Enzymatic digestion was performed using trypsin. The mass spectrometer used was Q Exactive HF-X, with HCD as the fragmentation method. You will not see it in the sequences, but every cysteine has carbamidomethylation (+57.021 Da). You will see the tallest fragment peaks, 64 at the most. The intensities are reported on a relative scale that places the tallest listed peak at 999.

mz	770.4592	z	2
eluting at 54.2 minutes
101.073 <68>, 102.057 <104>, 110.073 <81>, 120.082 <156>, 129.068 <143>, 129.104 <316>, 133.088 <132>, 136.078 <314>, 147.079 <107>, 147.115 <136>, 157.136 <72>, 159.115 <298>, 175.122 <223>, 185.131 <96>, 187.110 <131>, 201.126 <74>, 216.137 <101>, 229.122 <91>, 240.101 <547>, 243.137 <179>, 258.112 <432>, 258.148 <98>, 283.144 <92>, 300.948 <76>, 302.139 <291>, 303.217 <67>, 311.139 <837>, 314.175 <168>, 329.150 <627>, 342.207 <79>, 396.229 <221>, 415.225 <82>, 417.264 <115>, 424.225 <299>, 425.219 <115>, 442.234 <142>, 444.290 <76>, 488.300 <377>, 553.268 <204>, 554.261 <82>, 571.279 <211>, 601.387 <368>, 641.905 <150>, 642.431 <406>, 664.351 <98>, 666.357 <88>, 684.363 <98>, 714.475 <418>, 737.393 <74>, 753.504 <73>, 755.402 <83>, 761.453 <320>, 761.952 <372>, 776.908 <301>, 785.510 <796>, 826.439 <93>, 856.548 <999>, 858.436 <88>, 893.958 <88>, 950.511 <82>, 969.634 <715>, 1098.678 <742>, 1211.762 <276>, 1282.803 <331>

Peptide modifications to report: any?
Negative.

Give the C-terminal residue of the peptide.
The residue is arginine (R).

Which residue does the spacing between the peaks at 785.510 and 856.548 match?
The gap amounts to 71.038; the matching residue is alanine (A) at residue mass 71.037.

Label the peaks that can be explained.
- 175.122: y_1
- 303.217: y_2
- 417.264: y_3
- 488.300: y_4
- 601.387: y_5
- 714.475: y_6
- 785.510: y_7
- 856.548: y_8
- 969.634: y_9
- 1098.678: y_10
- 1211.762: y_11
- 1282.803: y_12
- 641.905: y_12²⁺
- 258.112: b_2
- 329.150: b_3
- 442.234: b_4
- 571.279: b_5
- 684.363: b_6
- 755.402: b_7
- 826.439: b_8
- 240.101: b_2-H2O
- 311.139: b_3-H2O
- 424.225: b_4-H2O
- 553.268: b_5-H2O
- 666.357: b_6-H2O
- 737.393: b_7-H2O
- 102.057: a_1
- 761.453: prec-H2O²⁺
- 157.136: int(AL-CO)
- 185.131: int(AL)
- 243.137: int(LE)
- 314.175: int(ALE)
- 101.073: Imm-Q
- 761.952: prec-H2O²⁺ M+1

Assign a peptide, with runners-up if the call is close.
{"EQALELAALLANKR": "very high"}

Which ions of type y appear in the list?
y1, y2, y3, y4, y5, y6, y7, y8, y9, y10, y11 and y12.